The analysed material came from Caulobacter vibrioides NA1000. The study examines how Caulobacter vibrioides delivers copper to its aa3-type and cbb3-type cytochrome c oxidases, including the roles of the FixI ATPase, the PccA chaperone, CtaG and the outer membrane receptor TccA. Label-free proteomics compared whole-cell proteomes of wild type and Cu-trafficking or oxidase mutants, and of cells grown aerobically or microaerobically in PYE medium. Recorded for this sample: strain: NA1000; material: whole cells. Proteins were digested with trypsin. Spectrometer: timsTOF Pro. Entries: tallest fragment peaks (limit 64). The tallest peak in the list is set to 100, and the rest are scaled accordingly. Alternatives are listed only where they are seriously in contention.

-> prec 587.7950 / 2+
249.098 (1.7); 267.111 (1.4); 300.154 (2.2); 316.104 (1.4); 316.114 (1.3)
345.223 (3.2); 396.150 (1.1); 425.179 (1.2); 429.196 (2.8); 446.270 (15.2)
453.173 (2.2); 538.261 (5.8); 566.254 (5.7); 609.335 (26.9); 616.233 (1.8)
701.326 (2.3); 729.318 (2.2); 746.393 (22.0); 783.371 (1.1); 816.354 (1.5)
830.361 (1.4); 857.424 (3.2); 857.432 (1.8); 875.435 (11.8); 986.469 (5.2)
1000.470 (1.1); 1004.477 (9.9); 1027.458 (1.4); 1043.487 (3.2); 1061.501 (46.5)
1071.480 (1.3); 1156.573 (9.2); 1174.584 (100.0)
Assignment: IGEEHYTVAR (confidence 99%)
PTMs: none
Elemental formula: C51H79N15O17
Monoisotopic mass: 1173.5778 Da
Precursor error: -2.0 ppm
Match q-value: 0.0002
Protein: ATP synthase subunit beta (atpD, Q9A2V9)
Protein positions: 425-434
Cleavage: one end was not made by the enzyme
Fragment assignments: 300.154 -> b3, 316.114 -> internal GEE, 345.223 -> y3, 396.150 -> internal EEH, 429.196 -> b4, 446.270 -> y4, 453.173 -> internal GEEH, 538.261 -> a5, 566.254 -> b5, 609.335 -> y5, 701.326 -> a6, 729.318 -> b6, 746.393 -> y6, 830.361 -> b7, 857.424 -> y7-H2O, 875.435 -> y7, 986.469 -> y8-H2O, 1000.470 -> b9, 1004.477 -> y8, 1043.487 -> y9-H2O, 1061.501 -> y9, 1174.584 -> precursor